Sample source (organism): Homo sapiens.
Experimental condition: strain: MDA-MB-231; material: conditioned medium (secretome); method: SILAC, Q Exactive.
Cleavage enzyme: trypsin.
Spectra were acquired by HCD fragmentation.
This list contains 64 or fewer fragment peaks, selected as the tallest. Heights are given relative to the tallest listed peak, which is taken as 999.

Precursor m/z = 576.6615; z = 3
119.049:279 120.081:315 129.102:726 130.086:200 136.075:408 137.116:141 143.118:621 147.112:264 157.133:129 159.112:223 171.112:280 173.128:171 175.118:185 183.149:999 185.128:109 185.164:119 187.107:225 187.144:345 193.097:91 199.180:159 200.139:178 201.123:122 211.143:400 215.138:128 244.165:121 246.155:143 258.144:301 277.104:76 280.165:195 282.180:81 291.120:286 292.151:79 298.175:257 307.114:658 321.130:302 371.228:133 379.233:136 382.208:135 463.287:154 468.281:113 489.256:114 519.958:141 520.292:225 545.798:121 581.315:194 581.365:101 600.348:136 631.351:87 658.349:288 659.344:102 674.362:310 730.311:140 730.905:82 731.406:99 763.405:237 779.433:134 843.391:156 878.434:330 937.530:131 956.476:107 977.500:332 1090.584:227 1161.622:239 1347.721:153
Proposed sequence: AVPLSVALVDYHSTKK
Probability correct: 0.99
Mods: none | Calculated monoisotopic mass: 1726.9618 Da | Precursor error: +0.5 ppm | Protein match: Growth arrest-specific protein 6 (GAS6, Q14393) | Position in protein: 532-547 | Taxon: Homo sapiens | Precursor neutral mass: 1726.963 Da | Residues the ladder does not order: A1-V2, S13-K15
Fragment assignments: 129.102 [y(1)-H2O]; 130.086 [y(1)-NH3]; 136.075 [immonium Y]; 143.118 [a(2)]; 147.112 [y(1)]; 171.112 [b(2)]; 258.144 [int(SVA)]; 280.165 [int(PLS-H2O)]; 298.175 [int(PLS)]; 371.228 [int(LSVA)]; 382.208 [y(6)++]; 463.287 [y(4)]; 468.281 [b(5)]; 489.256 [y(8)++]; 519.958 [y(14)+++]; 520.292 [y(14)+++ isotope]; 545.798 [y(9)++]; 581.315 [y(10)++]; 581.365 [int(PLSVAL)]; 600.348 [y(5)]; 674.362 [y(12)++]; 730.905 [y(13)++]; 731.406 [y(13)++ isotope]; 763.405 [y(6)]; 779.433 [y(14)++]; 878.434 [y(7)]; 977.500 [y(8)]; 1090.584 [y(9)]; 1161.622 [y(10)]; 1347.721 [y(12)]